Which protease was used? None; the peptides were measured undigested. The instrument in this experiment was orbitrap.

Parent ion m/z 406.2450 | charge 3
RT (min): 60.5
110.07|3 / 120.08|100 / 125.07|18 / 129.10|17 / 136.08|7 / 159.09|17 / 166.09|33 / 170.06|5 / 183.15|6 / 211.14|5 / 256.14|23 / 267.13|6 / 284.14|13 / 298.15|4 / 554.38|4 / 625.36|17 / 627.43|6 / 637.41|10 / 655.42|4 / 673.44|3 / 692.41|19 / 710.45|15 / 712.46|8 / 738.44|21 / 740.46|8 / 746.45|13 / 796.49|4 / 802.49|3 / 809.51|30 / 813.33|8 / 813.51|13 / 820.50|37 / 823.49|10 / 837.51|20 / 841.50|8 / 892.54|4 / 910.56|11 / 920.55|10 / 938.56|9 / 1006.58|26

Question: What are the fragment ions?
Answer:
| m/z | ion |
|---|---|
| 120.08 | imm. F |
| 820.50 | y7 |
| 166.09 | y1 |
| 1006.58 | y8 |
| 256.14 | int. PW-CO |
| 738.44 | b6 |
| 692.41 | y6 |
| 159.09 | imm. W |
| 625.36 | int. PWKGR |
| 710.45 | a6 |
| 284.14 | int. PW |
| 183.15 | a2 |
| 267.13 | y2 |
| 211.14 | b2 |
| 802.49 | y7-H2O |

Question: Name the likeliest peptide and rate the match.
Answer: LPWKGRIVTF
Assignment confidence: confident

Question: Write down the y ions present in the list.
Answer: y1, y2, y6, y7 and y8.